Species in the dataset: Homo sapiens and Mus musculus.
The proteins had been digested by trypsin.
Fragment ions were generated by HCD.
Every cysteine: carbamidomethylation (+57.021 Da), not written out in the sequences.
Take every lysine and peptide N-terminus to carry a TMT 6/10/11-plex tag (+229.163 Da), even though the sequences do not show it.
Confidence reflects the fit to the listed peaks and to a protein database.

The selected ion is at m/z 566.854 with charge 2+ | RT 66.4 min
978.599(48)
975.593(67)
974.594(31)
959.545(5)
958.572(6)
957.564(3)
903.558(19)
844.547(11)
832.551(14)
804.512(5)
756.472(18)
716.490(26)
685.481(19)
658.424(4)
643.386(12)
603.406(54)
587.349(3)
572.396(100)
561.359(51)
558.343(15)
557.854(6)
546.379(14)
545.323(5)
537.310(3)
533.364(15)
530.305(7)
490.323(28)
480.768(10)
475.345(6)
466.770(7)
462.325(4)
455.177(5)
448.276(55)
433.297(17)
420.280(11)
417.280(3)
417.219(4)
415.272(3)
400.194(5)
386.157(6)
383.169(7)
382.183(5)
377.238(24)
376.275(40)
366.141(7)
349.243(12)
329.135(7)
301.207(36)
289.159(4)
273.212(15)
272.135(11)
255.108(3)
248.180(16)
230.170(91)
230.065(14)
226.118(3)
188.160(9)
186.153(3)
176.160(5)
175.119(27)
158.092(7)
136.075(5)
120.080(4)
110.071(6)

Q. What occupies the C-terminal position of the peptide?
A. Arginine, R.

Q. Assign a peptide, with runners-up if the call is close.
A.
#1 FILIQNR - very high, 99%

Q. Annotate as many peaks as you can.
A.
mz,ion
230.170,cleaved tag
603.406,b3
490.323,b2
175.119,y1
716.490,b4
377.238,b1
756.472,y6
558.343,parent-NH3++
349.243,a1
643.386,y5
272.135,y2-NH3
844.547,b5
158.092,y1-NH3
530.305,y4
557.854,parent-H2O++
400.194,y3-NH3
120.080,F immonium
289.159,y2
462.325,a2
417.219,y3

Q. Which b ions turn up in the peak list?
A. b1, b2, b3, b4 and b5.

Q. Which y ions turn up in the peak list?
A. y1, y2, y3, y4, y5 and y6.

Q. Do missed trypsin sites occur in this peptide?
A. None present.

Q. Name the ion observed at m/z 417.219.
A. The peak at m/z 417.219 is assigned to y3, which represents the last 3 residues (QNR), charge 1+.